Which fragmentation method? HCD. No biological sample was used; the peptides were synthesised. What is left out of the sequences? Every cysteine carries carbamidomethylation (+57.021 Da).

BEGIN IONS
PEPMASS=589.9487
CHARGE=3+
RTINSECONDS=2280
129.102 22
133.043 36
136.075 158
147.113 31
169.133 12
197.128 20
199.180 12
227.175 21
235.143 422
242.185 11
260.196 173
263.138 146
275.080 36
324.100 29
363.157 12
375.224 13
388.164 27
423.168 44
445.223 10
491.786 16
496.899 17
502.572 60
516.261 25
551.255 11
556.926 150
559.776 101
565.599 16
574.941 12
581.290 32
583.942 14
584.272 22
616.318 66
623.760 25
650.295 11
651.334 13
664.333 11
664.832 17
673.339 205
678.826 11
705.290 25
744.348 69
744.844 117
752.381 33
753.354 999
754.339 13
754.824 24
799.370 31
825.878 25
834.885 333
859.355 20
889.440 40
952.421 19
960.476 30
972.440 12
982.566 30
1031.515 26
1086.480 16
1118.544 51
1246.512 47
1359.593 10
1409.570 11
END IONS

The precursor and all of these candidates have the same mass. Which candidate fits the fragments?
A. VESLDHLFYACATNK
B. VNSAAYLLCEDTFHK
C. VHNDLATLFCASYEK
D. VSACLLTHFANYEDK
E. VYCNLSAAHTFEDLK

E

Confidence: very strong, 99%
Identified fragments: 753.354 y13 2+; 235.143 a2; 834.885 y14 2+; 673.339 y12 2+; 260.196 y2; 136.075 immonium Y; 556.926 y14 3+; 263.138 b2; 744.844 y13-NH3 2+; 559.776 y10 2+; 744.348 y13-H2O 2+; 616.318 y11 2+; 502.572 y13 3+; 1118.544 y10; 423.168 b3; 889.440 y7; 133.043 immonium C(cam); 275.080 int CN; 752.381 y6; 147.113 y1; 960.476 y8; 324.100 int YC; 388.164 int CNL; 1031.515 y9; 516.261 y9 2+; 825.878 y14-H2O 2+; 754.824 b13 2+; 129.102 y1-H2O; 584.272 prec-NH3 3+; 664.832 y12-NH3 2+; 583.942 prec-H2O 3+; 375.224 y3; 651.334 y5; 242.185 y2-H2O; 650.295 b5; 664.333 y12-H2O 2+; 445.223 y7 2+